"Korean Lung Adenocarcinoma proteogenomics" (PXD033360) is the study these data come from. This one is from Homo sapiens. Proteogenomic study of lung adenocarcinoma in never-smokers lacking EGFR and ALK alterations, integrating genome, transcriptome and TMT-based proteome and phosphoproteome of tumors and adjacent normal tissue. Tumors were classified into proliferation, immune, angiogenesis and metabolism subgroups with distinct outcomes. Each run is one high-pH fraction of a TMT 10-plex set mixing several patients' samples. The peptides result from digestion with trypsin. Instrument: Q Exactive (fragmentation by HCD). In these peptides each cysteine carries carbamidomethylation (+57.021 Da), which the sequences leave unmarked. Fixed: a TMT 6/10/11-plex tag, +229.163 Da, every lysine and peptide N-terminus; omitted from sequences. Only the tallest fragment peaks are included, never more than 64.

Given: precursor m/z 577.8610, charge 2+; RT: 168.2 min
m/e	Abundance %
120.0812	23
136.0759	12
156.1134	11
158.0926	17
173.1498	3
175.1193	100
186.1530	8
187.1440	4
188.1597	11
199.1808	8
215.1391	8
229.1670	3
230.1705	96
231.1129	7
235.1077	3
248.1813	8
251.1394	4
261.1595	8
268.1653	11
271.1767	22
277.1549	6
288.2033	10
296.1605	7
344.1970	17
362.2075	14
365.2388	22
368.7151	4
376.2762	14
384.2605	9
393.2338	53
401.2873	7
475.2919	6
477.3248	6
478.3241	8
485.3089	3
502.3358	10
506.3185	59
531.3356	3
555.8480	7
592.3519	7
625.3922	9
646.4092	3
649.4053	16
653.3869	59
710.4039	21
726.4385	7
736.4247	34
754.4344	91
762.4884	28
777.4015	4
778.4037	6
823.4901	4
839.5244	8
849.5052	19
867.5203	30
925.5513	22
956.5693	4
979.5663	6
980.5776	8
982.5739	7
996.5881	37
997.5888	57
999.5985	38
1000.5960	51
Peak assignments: y1 (175.12), y2 (288.20), y3 (401.29), y4 (502.34), y5 (649.41), y6 (762.49), b1 (393.23), b2 (506.32), b3 (653.39), b4 (754.43), b5 (867.52), y1-NH3 (158.09), y2-NH3 (271.18), y3-NH3 (384.26), y4-NH3 (485.31), b4-H2O (736.42), b5-H2O (849.51), a1 (365.24), a2 (478.32), a3 (625.39), a4 (726.44), a5 (839.52), internal TL-CO (187.14), internal TL (215.14), internal LF (261.16), internal LFT-H2O (344.20), internal LFT (362.21), internal LFTL (475.29), F immonium (120.08), Y immonium (136.08), whole tag (230.17)
Likeliest peptide: YLFTLIR
Conf.: 0.99
Mods: only the fixed ones
Calculated monoisotopic mass: 1153.7062 Da
Backbone bonds with an ion: 6 of 6
Protein: Nuclear pore complex protein Nup107 (NUP107, P57740)
Location: 349-355
Species: Homo sapiens
Residues the ladder does not order: none